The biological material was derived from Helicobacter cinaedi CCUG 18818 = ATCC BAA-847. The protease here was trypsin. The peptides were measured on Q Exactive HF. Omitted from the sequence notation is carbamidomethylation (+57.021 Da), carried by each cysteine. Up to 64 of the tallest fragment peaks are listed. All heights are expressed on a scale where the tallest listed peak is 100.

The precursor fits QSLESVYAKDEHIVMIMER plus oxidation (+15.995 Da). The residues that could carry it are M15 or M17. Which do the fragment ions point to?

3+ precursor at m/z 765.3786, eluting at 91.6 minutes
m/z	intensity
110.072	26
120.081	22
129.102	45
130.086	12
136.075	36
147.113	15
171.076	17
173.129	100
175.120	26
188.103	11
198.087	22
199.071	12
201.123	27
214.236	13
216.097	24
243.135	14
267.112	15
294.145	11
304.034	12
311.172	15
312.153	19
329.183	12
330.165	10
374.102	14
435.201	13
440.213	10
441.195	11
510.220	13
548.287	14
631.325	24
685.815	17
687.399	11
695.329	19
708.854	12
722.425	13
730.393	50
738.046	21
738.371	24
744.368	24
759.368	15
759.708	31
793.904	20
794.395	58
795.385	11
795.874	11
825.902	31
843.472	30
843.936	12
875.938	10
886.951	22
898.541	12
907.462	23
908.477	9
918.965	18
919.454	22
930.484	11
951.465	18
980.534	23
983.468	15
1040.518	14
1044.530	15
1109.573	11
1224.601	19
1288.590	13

Position of the modification: M15. Written out: QSLESVYAKDEHIVM[+15.9949]IMER. The modification must be on M15, not on M17, to fit y3 at 435.201 and y4 at 548.287.

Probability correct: 0.98
Peak assignments: 175.120 y1, 435.201 y3, 548.287 y4, 695.329 y5, 794.395 y6, 907.462 y7, 1044.530 y8, 1288.590 y10, 708.854 y11²⁺, 744.368 y12²⁺, 825.902 y13²⁺, 918.965 y15²⁺, 983.468 y16²⁺, 216.097 b2, 329.183 b3, 631.325 y5-CH4SO, 730.393 y6-CH4SO, 843.472 y7-CH4SO, 980.534 y8-CH4SO, 1109.573 y9-CH4SO, 1224.601 y10-CH4SO, 793.904 y13-CH4SO²⁺, 886.951 y15-CH4SO²⁺, 198.087 b2-H2O, 199.071 b2-NH3, 311.172 b3-H2O, 312.153 b3-NH3, 440.213 b4-H2O, 441.195 b4-NH3, 685.815 b12-NH3²⁺, 188.103 a2, 759.368 precursor-H2O³⁺, 759.708 precursor-NH3³⁺, 173.129 int SL-CO, 201.123 int SL, 243.135 int LE, 330.165 int SLE, 110.072 immonium H, 136.075 immonium Y